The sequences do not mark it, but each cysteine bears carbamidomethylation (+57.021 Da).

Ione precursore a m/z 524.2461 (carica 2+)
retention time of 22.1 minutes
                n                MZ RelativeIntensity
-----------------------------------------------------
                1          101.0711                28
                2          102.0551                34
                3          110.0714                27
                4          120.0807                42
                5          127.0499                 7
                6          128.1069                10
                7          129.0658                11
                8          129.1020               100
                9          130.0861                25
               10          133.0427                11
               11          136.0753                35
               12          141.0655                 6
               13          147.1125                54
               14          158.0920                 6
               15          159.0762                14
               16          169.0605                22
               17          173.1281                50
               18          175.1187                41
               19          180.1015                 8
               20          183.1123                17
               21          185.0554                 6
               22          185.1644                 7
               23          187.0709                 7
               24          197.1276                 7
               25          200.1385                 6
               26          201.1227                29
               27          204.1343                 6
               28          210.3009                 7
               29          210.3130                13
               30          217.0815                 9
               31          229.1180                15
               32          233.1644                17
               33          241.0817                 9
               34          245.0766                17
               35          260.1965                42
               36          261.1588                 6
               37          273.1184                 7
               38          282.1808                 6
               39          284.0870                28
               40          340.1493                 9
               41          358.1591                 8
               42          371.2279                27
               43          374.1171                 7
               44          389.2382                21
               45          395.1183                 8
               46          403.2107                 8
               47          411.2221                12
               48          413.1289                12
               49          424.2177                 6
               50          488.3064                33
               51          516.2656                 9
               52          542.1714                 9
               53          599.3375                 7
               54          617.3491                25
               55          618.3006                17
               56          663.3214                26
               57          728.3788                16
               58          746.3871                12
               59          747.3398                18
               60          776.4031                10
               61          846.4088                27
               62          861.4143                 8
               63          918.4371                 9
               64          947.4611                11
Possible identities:
  EGDEEVELK - 99%
PTMs: none | Molecular formula: C43H70N10O20 | Calculated monoisotopic mass: 1046.4768 Da | Error: +0.8 ppm | Matched intensity: 46% | Bonds covered: 8 of 8
Annotated peaks: 147.1125 y1, 260.1965 y2, 389.2382 y3, 488.3064 y4, 617.3491 y5, 746.3871 y6, 861.4143 y7, 918.4371 y8, 187.0709 b2, 129.1020 y1-H2O, 130.0861 y1-NH3, 371.2279 y3-H2O, 599.3375 y5-H2O, 728.3788 y6-H2O, 169.0605 b2-H2O, 284.0870 b3-H2O, 413.1289 b4-H2O, 542.1714 b5-H2O, 102.0551 a1, 159.0762 a2, 340.1493 internal EEV-H2O, 358.1591 internal EEV, 374.1171 internal DEE

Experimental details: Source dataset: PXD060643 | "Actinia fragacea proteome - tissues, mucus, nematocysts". The origin of the sample is Actinia fragacea. Recorded for this sample: material: nematocysts; extract: SDT buffer protein extract, trypsin digest. The peptides result from digestion with trypsin. Instrument: Q Exactive HF.